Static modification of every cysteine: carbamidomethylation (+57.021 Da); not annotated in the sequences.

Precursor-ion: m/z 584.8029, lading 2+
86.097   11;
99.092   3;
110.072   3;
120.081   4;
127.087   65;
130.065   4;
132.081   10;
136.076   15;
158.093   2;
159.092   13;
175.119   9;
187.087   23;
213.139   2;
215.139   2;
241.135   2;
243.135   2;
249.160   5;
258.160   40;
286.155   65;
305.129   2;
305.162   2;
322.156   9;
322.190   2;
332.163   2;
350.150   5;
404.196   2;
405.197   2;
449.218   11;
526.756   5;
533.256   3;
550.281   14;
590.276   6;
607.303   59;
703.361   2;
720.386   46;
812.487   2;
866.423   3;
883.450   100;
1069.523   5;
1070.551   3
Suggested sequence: VWYLGPMFR - confident, 99%
Molecular formula: C58H81N13O11S | Mass error: +1.1 ppm | Explained intensity: 76% | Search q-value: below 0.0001 | Protein: Histidine--tRNA ligase (hisS, Q7N705) | Location: 105-113 | Species: Photorhabdus laumondii | Neutral mass: 1167.591 Da
Interpreted peaks: 86.097 is immonium L/I, 120.081 is immonium F, 136.076 is immonium Y, 158.093 is y1-NH3, 159.092 is immonium W, 175.119 is y1, 258.160 is a2, 286.155 is b2, 305.162 is y2-NH3, 322.156 is internal WY-CO, 322.190 is y2, 350.150 is internal WY, 449.218 is b3, 526.756 is y8-NH3²⁺, 533.256 is y4-NH3, 550.281 is y4, 590.276 is y5-NH3, 607.303 is y5, 703.361 is y6-NH3, 720.386 is y6, 866.423 is y7-NH3, 883.450 is y7, 1069.523 is y8

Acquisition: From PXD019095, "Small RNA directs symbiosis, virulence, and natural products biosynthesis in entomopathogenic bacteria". The sample material stems from Photorhabdus laumondii. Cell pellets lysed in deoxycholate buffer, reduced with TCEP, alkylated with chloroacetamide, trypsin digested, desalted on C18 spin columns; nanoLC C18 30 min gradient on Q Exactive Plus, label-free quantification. Proteolysis was carried out with trypsin.